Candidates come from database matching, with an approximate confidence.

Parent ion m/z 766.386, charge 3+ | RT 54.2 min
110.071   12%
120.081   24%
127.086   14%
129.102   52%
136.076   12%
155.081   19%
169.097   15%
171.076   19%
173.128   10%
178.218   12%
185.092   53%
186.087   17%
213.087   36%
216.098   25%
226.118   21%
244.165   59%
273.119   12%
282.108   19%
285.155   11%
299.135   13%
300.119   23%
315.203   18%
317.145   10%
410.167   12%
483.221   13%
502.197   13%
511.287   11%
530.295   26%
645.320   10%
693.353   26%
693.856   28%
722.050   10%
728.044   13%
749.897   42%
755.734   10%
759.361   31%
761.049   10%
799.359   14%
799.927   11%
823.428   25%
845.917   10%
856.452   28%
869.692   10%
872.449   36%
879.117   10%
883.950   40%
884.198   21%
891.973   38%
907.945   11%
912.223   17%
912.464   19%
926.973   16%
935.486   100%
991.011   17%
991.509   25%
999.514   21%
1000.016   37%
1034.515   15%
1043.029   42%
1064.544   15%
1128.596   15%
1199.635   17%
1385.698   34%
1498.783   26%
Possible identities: {"DPSQSANVLGEAQKLNDSQAPK": "99%"}
PTMs: none | Formula: C95H157N29O37 | Theoretical neutral mass: 2296.1295 Da | Bonds covered: 16 of 21 | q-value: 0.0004 | Protein's organism: Staphylococcus aureus | Order taken from the database: N7-V8, G10-E11, Q13-K14, S18-Q19, P21-K22
Ion assignments:
244.165 → y2 +PK
315.203 → y3 +A
530.295 → y5 +SQ
645.320 → y6 +D
759.361 → y7 +N
872.449 → y8 +L
1128.596 → y10 +QK
1199.635 → y11 +A
1385.698 → y13 +GE
693.353 → y13^2
1498.783 → y14 +L
749.897 → y14^2
856.452 → y16^2 +NV
891.973 → y17^2 +A
935.486 → y18^2 +S
999.514 → y19^2 +Q
1043.029 → y20^2 +S
728.044 → y21^3 +P
213.087 → b2 +DP
300.119 → b3 +S
799.359 → b8
129.102 → y1-H2O
926.973 → y18-NH3^2
991.011 → y19-NH3^2
1034.515 → y20-NH3^2
282.108 → b3-H2O
410.167 → b4-H2O
185.092 → a2
169.097 → internal AP
186.087 → internal AN
216.098 → internal SQ
273.119 → internal SAN
285.155 → internal ANV
693.856 → y13^2 13C
991.509 → y19-NH3^2 13C
1000.016 → y19^2 13C

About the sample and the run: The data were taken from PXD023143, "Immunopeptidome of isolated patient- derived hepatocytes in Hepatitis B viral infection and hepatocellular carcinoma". This sample is of Homo sapiens origin. The analysis was done without digesting the sample with a protease. Fragmentation: HCD; instrument: Orbitrap Fusion Lumos.